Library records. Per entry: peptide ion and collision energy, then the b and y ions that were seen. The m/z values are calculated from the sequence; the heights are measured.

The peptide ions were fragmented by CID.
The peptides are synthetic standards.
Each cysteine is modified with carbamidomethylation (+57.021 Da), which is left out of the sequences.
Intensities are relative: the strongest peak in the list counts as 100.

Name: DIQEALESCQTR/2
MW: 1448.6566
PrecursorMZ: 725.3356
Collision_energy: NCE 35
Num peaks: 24
229.1183 2 b2
276.1666 9 y2
357.1768 7 b3
404.2252 11 y3
447.2109 1 y7++
482.7295 1 y8++
486.2195 11 b4
547.2507 2 y9++
557.2566 38 b5
564.2559 41 y4
611.2800 32 y10++
651.2879 100 y5
667.8221 1 y11++
670.3406 55 b6
780.3305 81 y6
799.3832 63 b7
886.4153 27 b8
893.4146 46 y7
964.4517 19 y8
1046.4459 6 b9
1093.4943 17 y9
1174.5045 9 b10
1221.5529 2 y10
1275.5521 11 b11

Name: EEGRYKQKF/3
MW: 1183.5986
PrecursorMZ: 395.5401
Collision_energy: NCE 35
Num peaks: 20
166.0863 30 y1
211.6235 1 y3++
236.6112 1 b4++
259.0925 7 b2
294.1812 1 y2
318.1428 6 b5++
357.2027 3 y5++
382.1903 1 b6++
422.2398 5 y3
435.2532 2 y6++
446.2196 4 b7++
463.7640 67 y7++
472.2150 1 b4
510.2671 100 b8++
528.2853 9 y8++
550.3348 2 y4
635.2784 1 b5
713.3981 1 y5
763.3734 1 b6
891.4319 1 b7

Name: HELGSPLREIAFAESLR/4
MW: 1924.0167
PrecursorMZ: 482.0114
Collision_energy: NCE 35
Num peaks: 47
175.1190 5 y1
188.1212 1 y3++
219.1108 2 b4++
252.6425 3 y4++
262.6268 1 b5++
267.1088 1 b2
288.1610 29 y5++
288.2030 29 y2
311.1532 1 b6++
340.5138 1 b9+++
361.6952 36 y6++
375.2350 35 y3
378.2085 4 b10+++
380.1928 1 b3
397.2138 5 y7++
401.8875 15 b11+++
435.5822 1 y11+++
437.2143 3 b4
450.9103 30 b12+++
453.7558 5 y8++
467.9331 17 y12+++
474.5894 27 b13+++
504.2776 60 y4
510.2671 4 b9++
515.9510 1 y14+++
517.6036 18 b14+++
524.2463 3 b5
546.6143 6 b15+++
566.8091 22 b10++
575.3148 31 y5
584.3090 1 b16+++
596.3276 1 y10++
596.6599 1 y16+++
602.3276 100 b11++
621.2991 1 b6
652.8697 1 y11++
675.8619 81 b12++
701.3961 4 y12++
711.3804 40 b13++
722.3832 7 y6
734.3832 1 b7
775.9017 5 b14++
793.4203 1 y7
819.4177 1 b15++
829.9648 1 y15++
1019.5269 1 b9
1132.6110 1 b10

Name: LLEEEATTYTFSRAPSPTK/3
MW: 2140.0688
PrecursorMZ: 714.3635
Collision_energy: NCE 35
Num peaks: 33
227.1754 14 b2
248.1605 1 y2
345.2133 1 y3
356.2180 5 b3
378.7218 1 y7++
422.2378 2 y8++
432.2453 1 y4
485.2606 6 b4
495.7720 4 y9++
529.2980 3 y5
546.2958 9 y10++
600.3351 1 y6
614.3032 6 b5
627.8275 17 y11++
678.3513 23 y12++
685.3403 10 b6
728.8752 36 y13++
756.4363 1 y7
786.3880 2 b7
828.9150 53 y15++
843.4683 2 y8
855.4227 1 b15++
887.4357 1 b8
893.4363 100 y16++
898.9387 2 b16++
947.4651 1 b17++
990.5367 1 y9
997.9889 1 b18++
1050.4990 1 b9
1091.5844 1 y10
1151.5466 1 b10
1254.6477 1 y11
1298.6151 1 b11

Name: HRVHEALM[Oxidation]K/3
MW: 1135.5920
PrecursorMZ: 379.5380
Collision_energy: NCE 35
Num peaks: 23
147.1128 31 y1
197.1215 2 b3++
204.1198 6 y3++
265.6509 94 b4++
294.1482 28 y2
294.1673 28 b2
304.1596 23 y5++
330.1722 81 b5++
365.6908 100 b6++
393.2357 13 b3
407.2323 18 y3
422.2233 57 y7++
422.2328 57 b7++
478.2694 39 y4
495.7505 77 b8++
500.2738 23 y8++
530.2946 31 b4
607.3120 25 y5
659.3372 7 b5
730.3743 1 b6
744.3709 3 y6
843.4393 5 y7
843.4584 5 b7

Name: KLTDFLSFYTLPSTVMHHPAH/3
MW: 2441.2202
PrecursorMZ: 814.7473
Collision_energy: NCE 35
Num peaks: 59
227.1139 1 y2
231.1164 1 y4++
242.1863 1 b2
299.6459 1 y5++
303.1683 1 b5++
324.1666 12 y3
343.2340 1 b3
365.1661 1 y6++
403.2263 1 b7++
414.7003 2 y7++
458.2609 7 b4
461.2256 4 y4
465.2242 3 y8++
508.7402 2 y9++
557.2665 45 y10++
558.2922 7 b9++
598.2845 12 y5
605.3293 6 b5
608.8160 9 b10++
613.8086 6 y11++
664.3324 7 y12++
665.3581 4 b11++
718.4134 11 b6
729.3250 18 y6
745.8641 9 y13++
757.4005 4 b13++
805.4454 11 b7
807.9243 1 b14++
819.3983 1 y14++
828.3934 8 y7
857.4586 2 b15++
862.9143 21 y15++
919.4564 11 y16++
922.9788 2 b16++
929.4410 8 y8
952.5139 13 b8
991.5082 11 b17++
992.9905 34 y17++
1016.4731 9 y9
1050.5040 14 y18++
1060.0377 34 b18++
1101.0278 49 y19++
1108.5641 5 b19++
1113.5259 100 y10
1115.5771 25 b9
1144.0826 58 b20++
1157.5699 35 y20++
1216.6249 16 b10
1226.6099 5 y11
1327.6576 4 y12
1329.7089 30 b11
1426.7617 1 b12
1490.7209 2 y13
1513.7937 1 b13
1614.8414 1 b14
1637.7893 1 y14
1713.9098 1 b15
1844.9503 1 b16
1982.0092 1 b17

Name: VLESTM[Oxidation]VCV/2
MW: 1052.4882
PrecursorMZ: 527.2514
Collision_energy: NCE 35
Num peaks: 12
213.1598 22 b2
278.1169 94 y2
342.2024 26 b3
377.1853 66 y3
429.2344 38 b4
625.2684 27 y5
677.3174 64 b6
712.3004 37 y6
776.3859 84 b7
841.3430 13 y7
936.4165 100 b8
954.4271 3 y8

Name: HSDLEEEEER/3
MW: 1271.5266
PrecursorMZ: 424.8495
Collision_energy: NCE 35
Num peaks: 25
152.5844 1 y2++
170.5662 1 b3++
175.1190 23 y1
217.1057 4 y3++
225.0982 4 b2
227.1082 4 b4++
281.6270 21 y4++
291.6295 64 b5++
304.1616 28 y2
340.1252 50 b3
346.1483 68 y5++
356.1508 42 b6++
410.6696 11 y6++
433.2041 68 y3
453.2092 81 b4
467.2116 1 y7++
485.1935 23 b8++
549.7147 6 b9++
562.2467 63 y4
568.2411 1 y9++
582.2518 100 b5
691.2893 46 y5
711.2944 32 b6
820.3319 1 y6
840.3370 5 b7

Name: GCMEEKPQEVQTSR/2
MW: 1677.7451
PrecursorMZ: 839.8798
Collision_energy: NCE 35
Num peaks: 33
262.1510 1 y2
349.0999 1 b3
363.1987 1 y3
424.2170 1 y7++
472.7434 1 y8++
478.1425 3 b4
491.2572 5 y4
536.7909 4 y9++
545.2206 1 b9++
590.3256 8 y5
594.7548 1 b10++
601.3122 3 y10++
607.1851 6 b5
665.8335 2 y11++
709.3079 1 b12++
719.3682 3 y6
731.3538 6 y12++
735.2800 2 b6
752.8240 1 b13++
811.3691 2 y13++
832.3328 1 b7
847.4268 2 y7
944.4796 100 y8
960.3914 2 b8
1072.5746 15 y9
1089.4340 3 b9
1188.5023 4 b10
1201.6172 10 y10
1316.5609 1 b11
1330.6598 3 y11
1417.6086 1 b12
1461.7002 1 y12
1504.6406 1 b13

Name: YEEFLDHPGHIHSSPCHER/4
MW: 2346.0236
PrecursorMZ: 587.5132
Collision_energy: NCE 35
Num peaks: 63
175.1190 1 y1
221.1139 1 y3++
233.4395 1 y5+++
262.4502 1 y6+++
293.1132 17 b2
301.1292 1 y4++
304.1616 1 y2
337.1471 1 y8+++
349.6556 3 y5++
374.8418 1 y9+++
393.1716 1 y6++
409.1806 1 b10+++
420.5281 1 y10+++
422.1558 4 b3
436.6876 1 y7++
441.2205 1 y3
446.8753 1 b11+++
467.7007 1 b7++
471.8862 8 y12+++
492.5616 1 b12+++
505.2171 4 y8++
516.2271 1 b8++
517.5725 16 y13+++
521.5723 1 b13+++
544.7378 3 b9++
550.5829 4 b14+++
555.9148 8 y14+++
561.7591 2 y9++
569.2242 5 b4
593.6095 2 y15+++
601.2511 1 y4
613.2673 1 b10++
630.2886 2 y10++
642.6323 29 y16+++
658.7993 1 y11++
669.8093 1 b11++
681.9637 2 b17+++
682.3083 1 b5
685.6465 100 y17+++
698.3039 6 y5
707.3257 14 y12++
724.9779 2 b18+++
728.6607 22 y18+++
738.3387 1 b12++
775.8551 4 y13++
781.8548 2 b13++
785.3359 2 y6
797.3352 3 b6
825.3708 2 b14++
833.3686 3 y14++
872.3679 3 y7
889.9106 2 y15++
934.3941 2 b7
953.9125 1 b16++
963.4448 1 y16++
1009.4268 1 y8
1031.4469 1 b8
1088.4684 1 b9
1122.5109 1 y9
1225.5272 1 b10
1316.5913 1 y11
1338.6113 1 b11
1413.6440 1 y12

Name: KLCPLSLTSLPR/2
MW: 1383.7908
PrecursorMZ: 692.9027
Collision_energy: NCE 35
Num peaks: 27
242.1863 3 b2
272.1717 6 y2
350.1965 2 b6++
385.2558 8 y3
387.2294 1 y7++
402.2169 10 b3
457.2624 1 b8++
472.2878 6 y4
492.2979 5 y9++
499.2697 1 b4
557.3204 1 b10++
572.3132 32 y10++
573.3355 15 y5
612.3538 3 b5
628.8552 1 y11++
686.4196 8 y6
699.3858 1 b6
773.4516 17 y7
812.4698 3 b7
886.5356 6 y8
913.5176 1 b8
983.5884 100 y9
1000.5496 1 b9
1113.6337 7 b10
1143.6190 35 y10
1210.6864 1 b11
1256.7031 16 y11

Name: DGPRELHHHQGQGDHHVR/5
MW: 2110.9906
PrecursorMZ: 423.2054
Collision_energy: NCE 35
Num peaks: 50
173.0557 1 b2
175.1190 4 y1
206.1268 28 y3++
213.6084 1 b4++
240.7894 1 y6+++
269.1366 1 b7+++
274.6562 77 y4++
278.1297 1 b5++
283.4756 1 y7+++
302.4827 1 y8+++
332.1697 1 y5++
334.6718 1 b6++
345.1689 5 y9+++
360.5092 6 b9+++
360.6805 6 y6++
390.8552 21 y10+++
403.1954 19 b10+++
403.2012 19 b7++
411.2463 14 y3
424.7097 1 y7++
436.5415 14 y11+++
453.2205 13 y8++
464.8887 4 b12+++
471.7307 5 b8++
482.2278 12 y12+++
483.8959 40 b13+++
517.2498 5 y9++
519.9225 1 y13+++
522.2382 100 b14+++
540.2601 22 b9++
548.3052 2 y4
555.2521 12 b5
562.9367 2 y14+++
567.9245 11 b15+++
585.7792 2 y10++
604.2894 1 b10++
614.9704 1 y15+++
632.8001 1 b11++
646.6336 1 b17+++
647.3214 1 y16+++
663.3322 1 y5
668.3362 1 b6
696.8294 1 b12++
720.3536 1 y6
725.3401 2 b13++
782.8536 3 b14++
805.3951 2 b7
851.3831 1 b15++
905.4337 1 y8
942.4540 1 b8

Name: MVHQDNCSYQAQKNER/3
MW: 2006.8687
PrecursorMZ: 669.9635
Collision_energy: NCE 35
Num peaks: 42
231.1162 2 b2
273.6534 2 y4++
304.1616 2 y2
306.1339 1 b5++
337.6826 1 y5++
363.1554 1 b6++
368.1751 20 b3
373.2012 4 y6++
418.2045 8 y3
437.2305 1 y7++
486.6867 2 b8++
496.2337 8 b4
518.7621 5 y8++
546.2994 12 y4
562.2782 6 y9++
568.2184 5 b9++
611.2606 8 b5
632.2477 5 b10++
642.2935 6 y10++
674.3580 5 y5
699.3149 32 y11++
725.3035 3 b6
731.7955 2 b12++
745.3951 16 y6
756.8284 61 y12++
795.8430 1 b13++
820.8577 100 y13++
852.8645 4 b14++
873.4537 12 y7
885.3342 3 b7
889.3871 78 y14++
917.3858 14 b15++
938.9214 9 y15++
972.3662 5 b8
1036.5171 2 y8
1123.5491 2 y9
1135.4296 1 b9
1263.4882 1 b10
1334.5253 1 b11
1397.6227 1 y11
1462.5839 1 b12
1512.6495 1 y12